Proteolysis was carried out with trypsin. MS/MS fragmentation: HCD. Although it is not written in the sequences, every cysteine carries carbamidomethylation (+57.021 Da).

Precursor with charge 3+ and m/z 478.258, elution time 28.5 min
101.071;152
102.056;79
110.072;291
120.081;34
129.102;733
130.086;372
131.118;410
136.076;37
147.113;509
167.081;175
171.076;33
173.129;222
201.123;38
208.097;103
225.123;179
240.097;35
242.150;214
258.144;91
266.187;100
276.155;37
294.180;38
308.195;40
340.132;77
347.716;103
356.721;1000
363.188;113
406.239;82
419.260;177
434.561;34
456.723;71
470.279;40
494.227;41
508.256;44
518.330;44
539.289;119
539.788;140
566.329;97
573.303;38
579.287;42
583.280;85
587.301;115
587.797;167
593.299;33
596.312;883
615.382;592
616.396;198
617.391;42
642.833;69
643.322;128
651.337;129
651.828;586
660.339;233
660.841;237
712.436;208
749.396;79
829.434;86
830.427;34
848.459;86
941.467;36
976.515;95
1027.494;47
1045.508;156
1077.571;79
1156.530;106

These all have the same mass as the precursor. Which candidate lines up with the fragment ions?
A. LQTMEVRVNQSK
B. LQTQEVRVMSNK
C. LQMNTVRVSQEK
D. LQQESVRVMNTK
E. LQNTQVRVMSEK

Result: E, LQNTQVRVMSEK. In terms of matched b and y ions, the counts are 4 for A, 4 for B, 5 for C, 5 for D and 13 for E.

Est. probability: 99%
Peak labels: 101.071 is immonium Q; 102.056 is immonium E; 129.102 is y1-H2O; 130.086 is y1-NH3; 147.113 is y1; 225.123 is b2-NH3; 242.150 is b2; 258.144 is y2-H2O; 276.155 is y2; 363.188 is y3; 494.227 is y4; 539.289 is y9 2+; 539.788 is y9 2+ isotope; 587.301 is y10-H2O 2+; 587.797 is y10-NH3 2+; 593.299 is y5; 596.312 is y10 2+; 651.337 is y11-H2O 2+; 651.828 is y11-NH3 2+; 660.339 is y11 2+; 660.841 is y11 2+ isotope; 749.396 is y6; 848.459 is y7; 976.515 is y8; 1077.571 is y9